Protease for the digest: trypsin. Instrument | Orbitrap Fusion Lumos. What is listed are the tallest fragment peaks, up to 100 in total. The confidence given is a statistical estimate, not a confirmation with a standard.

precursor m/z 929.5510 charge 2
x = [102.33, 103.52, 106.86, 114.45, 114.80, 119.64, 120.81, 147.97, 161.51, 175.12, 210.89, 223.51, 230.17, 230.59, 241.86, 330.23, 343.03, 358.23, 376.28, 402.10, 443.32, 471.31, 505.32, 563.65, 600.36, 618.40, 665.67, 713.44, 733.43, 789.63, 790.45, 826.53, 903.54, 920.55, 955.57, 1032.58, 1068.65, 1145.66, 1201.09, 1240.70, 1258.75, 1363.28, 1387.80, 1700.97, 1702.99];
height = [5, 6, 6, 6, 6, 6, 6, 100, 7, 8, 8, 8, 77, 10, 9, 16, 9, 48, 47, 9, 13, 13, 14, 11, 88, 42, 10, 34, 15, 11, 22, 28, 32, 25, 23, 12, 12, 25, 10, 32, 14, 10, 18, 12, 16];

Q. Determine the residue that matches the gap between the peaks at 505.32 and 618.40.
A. Peak-to-peak difference 113.08; matches leucine or isoleucine (L/I), residue mass 113.08.

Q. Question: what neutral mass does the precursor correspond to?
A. Subtract 1.00728 from the m/z and multiply the result by 2: 1857.087 Da.

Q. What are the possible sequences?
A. (tmt)-QIEILELGDLEK(tmt)
Certainty: firm, 99%
Other candidates: -

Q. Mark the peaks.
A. whole tag at 230.17, a1 at 330.23, b1 at 358.23, y1 at 376.28, a2 at 443.32, b2 at 471.31, y2 at 505.32, b3 at 600.36, y3 at 618.40, b4 at 713.44, y4 at 733.43, y5 at 790.45, b5 at 826.53, y6 at 903.54, parent-H2O 2+ at 920.55, b6 at 955.57, y7 at 1032.58, b7 at 1068.65, y8 at 1145.66, b9 at 1240.70, y9 at 1258.75, y10 at 1387.80

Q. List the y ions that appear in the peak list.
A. y1, y2, y3, y4, y5, y6, y7, y8, y9 and y10.

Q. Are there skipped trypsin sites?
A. None present.

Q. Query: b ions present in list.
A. b1, b2, b3, b4, b5, b6, b7 and b9.